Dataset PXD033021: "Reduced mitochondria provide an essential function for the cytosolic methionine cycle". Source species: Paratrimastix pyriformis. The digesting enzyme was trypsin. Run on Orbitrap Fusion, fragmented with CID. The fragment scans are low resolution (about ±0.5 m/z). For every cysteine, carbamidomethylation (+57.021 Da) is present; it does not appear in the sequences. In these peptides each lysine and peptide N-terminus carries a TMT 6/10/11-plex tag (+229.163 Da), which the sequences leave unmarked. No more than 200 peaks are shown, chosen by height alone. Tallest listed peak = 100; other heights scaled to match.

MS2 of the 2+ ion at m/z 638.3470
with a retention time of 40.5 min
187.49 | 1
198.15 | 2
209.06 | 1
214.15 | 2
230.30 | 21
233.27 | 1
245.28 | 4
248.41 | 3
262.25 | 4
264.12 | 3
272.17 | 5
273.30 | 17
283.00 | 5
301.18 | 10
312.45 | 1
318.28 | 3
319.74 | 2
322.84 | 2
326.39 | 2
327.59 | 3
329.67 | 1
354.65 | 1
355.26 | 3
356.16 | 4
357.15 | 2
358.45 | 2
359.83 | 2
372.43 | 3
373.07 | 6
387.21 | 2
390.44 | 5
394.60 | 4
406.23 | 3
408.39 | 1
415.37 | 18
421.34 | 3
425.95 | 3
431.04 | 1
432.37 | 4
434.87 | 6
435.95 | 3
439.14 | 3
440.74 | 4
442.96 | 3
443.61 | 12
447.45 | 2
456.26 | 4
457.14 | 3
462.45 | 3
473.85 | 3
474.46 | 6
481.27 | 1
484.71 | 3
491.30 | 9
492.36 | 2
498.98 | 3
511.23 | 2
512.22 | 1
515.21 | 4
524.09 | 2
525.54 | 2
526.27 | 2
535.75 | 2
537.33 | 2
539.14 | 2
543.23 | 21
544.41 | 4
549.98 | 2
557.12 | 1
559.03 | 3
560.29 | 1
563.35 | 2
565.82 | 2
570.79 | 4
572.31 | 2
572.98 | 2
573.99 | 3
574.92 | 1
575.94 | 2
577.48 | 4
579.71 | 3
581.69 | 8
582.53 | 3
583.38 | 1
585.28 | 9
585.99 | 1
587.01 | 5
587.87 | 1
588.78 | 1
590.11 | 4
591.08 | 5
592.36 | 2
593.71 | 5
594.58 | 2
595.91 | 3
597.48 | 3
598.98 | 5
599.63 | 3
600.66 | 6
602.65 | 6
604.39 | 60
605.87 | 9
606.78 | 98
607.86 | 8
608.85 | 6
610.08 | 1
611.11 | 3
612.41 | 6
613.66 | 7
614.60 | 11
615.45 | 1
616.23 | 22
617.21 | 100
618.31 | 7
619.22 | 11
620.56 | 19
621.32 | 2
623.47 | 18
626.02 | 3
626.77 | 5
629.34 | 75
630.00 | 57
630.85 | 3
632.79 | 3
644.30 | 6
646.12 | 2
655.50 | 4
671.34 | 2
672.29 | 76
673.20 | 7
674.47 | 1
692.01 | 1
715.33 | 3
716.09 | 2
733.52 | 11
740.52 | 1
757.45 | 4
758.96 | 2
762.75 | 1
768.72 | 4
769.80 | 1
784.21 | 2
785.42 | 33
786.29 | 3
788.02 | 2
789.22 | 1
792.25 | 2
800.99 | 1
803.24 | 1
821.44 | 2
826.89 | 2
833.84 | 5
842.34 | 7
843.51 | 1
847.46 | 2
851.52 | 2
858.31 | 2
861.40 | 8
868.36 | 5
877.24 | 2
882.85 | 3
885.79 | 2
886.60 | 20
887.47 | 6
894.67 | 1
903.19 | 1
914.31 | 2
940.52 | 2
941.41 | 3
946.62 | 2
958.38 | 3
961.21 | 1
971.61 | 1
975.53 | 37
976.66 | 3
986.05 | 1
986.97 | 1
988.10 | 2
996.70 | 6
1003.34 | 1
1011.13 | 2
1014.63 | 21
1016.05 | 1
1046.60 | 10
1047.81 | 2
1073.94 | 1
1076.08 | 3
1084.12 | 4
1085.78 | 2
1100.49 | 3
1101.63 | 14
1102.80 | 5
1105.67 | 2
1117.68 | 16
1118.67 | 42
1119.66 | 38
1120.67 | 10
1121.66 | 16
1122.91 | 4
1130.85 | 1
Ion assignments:
262.25: y2
273.30: a1
301.18: b1
415.37: b2
491.30: y4
492.36: y4 isotope
543.23: b3
544.41: b3 isotope
604.39: y5
629.34: p-H2O++
672.29: b4
673.20: b4 isotope
733.52: y6
785.42: b5
786.29: b5 isotope
861.40: y7
886.60: b6
887.47: b6 isotope
975.53: y8
976.66: y8 isotope
1014.63: b7
1101.63: b8
1102.80: b8 isotope
Sequence: ANQELTQSR (99%)
Mods: only the fixed ones; Calculated monoisotopic mass: 1274.6782 Da; Precursor mass error: +1.0 ppm; Explained intensity: 33%; Bonds covered: 8 of 8; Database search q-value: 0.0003; From protein: Uncharacterized protein (PAPYR_5296, A0ABQ8UHS0); Species: Paratrimastix pyriformis; Observed mass: 1274.679 Da